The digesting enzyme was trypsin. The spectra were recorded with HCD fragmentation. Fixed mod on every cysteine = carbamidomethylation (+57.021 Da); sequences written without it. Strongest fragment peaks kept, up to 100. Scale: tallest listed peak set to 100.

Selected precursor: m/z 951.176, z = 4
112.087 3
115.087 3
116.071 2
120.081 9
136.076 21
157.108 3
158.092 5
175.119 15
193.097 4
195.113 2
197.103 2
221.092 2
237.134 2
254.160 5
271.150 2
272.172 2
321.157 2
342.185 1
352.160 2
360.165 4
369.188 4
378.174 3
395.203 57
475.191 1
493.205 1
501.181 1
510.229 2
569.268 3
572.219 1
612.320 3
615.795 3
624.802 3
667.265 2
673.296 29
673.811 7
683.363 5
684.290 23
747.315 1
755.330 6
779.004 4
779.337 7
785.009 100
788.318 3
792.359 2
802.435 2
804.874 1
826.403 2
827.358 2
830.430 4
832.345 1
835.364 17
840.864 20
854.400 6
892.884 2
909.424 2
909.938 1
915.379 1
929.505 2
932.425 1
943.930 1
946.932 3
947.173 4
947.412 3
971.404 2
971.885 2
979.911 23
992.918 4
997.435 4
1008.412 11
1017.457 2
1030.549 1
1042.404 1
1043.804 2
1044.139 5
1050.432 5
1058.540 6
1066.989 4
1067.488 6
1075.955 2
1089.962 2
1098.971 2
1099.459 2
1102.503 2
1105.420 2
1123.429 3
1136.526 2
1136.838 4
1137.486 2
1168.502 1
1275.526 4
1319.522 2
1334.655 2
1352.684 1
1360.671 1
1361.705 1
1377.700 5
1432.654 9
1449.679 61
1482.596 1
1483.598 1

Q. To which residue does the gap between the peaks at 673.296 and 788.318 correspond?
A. A difference of 115.022 is observed; it matches aspartate (D), residue mass 115.027.

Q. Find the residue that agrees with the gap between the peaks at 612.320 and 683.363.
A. Taking the difference yields 71.043, in agreement with alanine (A), residue mass 71.037.

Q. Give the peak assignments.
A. 175.119: y1 +R, 395.203: y3 +GY, 510.229: y4 +D, 673.296: y5 +Y, 788.318: y6 +D, 1008.412: y8 +GY, 1123.429: y9 +D, 835.364: y14++, 892.884: y15++ +D, 992.918: y17++ +AE, 1050.432: y18++ +D, 785.009: y20+++ +PR, 915.379: y23+++ +FED, 271.150: b3 +RGG, 612.320: b6 +PPF, 683.363: b7 +A, 342.185: b7++, 830.430: b8 +F, 929.505: b9 +V, 1058.540: b10 +E, 1334.655: b12 +FE, 1449.679: b13 +D, 909.424: b16++ +PRD, 1066.989: b19++ +AED, 1102.503: b20++ +A, 1043.804: b28+++, 157.108: y1-H2O, 158.092: y1-NH3, 321.157: y2-NH3, 378.174: y3-NH3, 493.205: y4-NH3, 1105.420: y9-H2O, 1319.522: y11-NH3, 1482.596: y12-NH3, 1168.502: y20-NH3++, 197.103: b2-NH3, 1432.654: b13-NH3, 802.435: a8, 1030.549: a10, 193.097: int YG-CO, 195.113: int PP, 221.092: int YG, 254.160: int PR, 369.188: int DPR, 569.268: int PRDAE, 684.290: int PRDAED, 112.087: imm. R-NH3, 120.081: imm. F, 136.076: imm. Y, 1044.139: b28+++ M+1, 1067.488: b19++ M+1, 1483.598: y12-NH3 M+1

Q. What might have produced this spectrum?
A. RGGPPFAFVEFEDPRDAEDAVYGRDGYDYDGYR
Posterior probability: 99%

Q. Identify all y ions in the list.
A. y1, y3, y4, y5, y6, y8, y9, y14, y15, y17, y18, y20 and y23.

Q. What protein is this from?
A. Serine/arginine-rich splicing factor 1 (SRSF1, Q07955), residues 51 to 83.

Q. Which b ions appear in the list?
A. b3, b6, b7, b8, b9, b10, b12, b13, b16, b19, b20 and b28.